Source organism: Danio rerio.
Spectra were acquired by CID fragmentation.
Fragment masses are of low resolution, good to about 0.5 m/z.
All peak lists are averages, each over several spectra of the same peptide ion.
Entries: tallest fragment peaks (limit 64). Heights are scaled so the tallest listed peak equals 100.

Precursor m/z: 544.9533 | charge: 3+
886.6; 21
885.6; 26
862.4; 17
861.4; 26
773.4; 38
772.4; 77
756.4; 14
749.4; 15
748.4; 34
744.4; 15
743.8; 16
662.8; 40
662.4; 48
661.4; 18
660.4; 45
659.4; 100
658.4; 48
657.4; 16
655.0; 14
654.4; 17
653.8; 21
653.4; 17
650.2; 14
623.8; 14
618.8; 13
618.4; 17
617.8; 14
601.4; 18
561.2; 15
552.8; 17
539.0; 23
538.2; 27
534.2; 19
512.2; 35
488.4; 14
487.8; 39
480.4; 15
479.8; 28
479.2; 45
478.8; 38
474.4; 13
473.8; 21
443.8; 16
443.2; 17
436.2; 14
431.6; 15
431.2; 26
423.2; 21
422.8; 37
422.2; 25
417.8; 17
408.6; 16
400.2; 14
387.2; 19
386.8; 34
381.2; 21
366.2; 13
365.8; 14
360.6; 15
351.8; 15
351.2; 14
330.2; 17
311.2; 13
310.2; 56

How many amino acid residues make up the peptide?
Length: 14 residues.

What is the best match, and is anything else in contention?
DKGVNSFLIFMAYK [0.99]

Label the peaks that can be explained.
310.2: y2 | 381.2: y3 | 512.2: y4 | 659.4: y5 | 772.4: y6 | 386.8: y6^2 | 443.2: y7^2 | 400.2: b4 | 601.4: b6 | 748.4: b7 | 861.4: b8 | 431.2: b8^2 | 487.8: b9^2 | 662.4: b12^2 | 743.8: b13^2 | 478.8: b9-H2O^2 | 617.8: y10^2 or b11-H2O^2 | 660.4: y5 M+1 | 749.4: b7 M+1 | 773.4: y6 M+1 | 862.4: b8 M+1

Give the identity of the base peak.
It is y5 at m/z 659.4: the last 5 residues (FMAYK), charge 1+.